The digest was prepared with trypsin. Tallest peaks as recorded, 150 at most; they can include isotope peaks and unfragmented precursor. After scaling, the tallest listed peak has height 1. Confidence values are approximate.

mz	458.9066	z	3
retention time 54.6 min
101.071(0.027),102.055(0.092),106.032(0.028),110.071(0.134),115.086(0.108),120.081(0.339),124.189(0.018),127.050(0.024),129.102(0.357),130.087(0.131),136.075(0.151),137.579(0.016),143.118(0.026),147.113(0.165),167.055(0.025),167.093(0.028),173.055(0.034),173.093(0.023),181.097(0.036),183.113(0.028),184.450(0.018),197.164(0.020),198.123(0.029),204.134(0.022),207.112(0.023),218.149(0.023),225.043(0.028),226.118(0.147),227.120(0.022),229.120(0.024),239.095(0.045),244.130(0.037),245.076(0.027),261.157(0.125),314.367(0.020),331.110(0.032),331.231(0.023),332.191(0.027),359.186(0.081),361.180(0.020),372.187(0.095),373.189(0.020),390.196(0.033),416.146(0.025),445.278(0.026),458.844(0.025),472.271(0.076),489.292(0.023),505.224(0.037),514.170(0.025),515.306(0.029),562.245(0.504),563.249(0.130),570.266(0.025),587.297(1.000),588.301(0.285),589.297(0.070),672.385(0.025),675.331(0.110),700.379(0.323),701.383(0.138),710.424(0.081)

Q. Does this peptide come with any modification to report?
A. No, there is none to report.

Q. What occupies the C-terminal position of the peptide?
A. Lysine [K].

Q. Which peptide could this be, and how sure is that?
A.
1. RMALDLLGDENK, confident

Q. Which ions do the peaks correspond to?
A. 147.113 (y1), 261.157 (y2), 390.196 (y3), 505.224 (y4), 562.245 (y5), 675.331 (y6), 359.186 (b3), 472.271 (b4), 587.297 (b5), 700.379 (b6), 129.102 (y1-H2O), 130.087 (y1-NH3), 244.130 (y2-NH3), 372.187 (y3-H2O), 570.266 (b5-NH3), 672.385 (a6), 173.055 (int GD), 229.120 (int LD), 245.076 (int DE), 102.055 (E immonium), 373.189 (y3-H2O M+1), 563.249 (y5 M+1), 588.301 (b5 M+1), 701.383 (b6 M+1)

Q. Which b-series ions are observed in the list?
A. b3, b4, b5 and b6.

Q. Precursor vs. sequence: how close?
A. A theoretical m/z of 458.9064 puts the error at +0.5 ppm.

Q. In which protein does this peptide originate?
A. Amino acid binding protein (cjaA, Q9RNF9, Helicobacter pylori), residues 84 to 95; it is shared, with other genes numbering 37.

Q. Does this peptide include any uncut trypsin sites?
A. 1, namely after R1.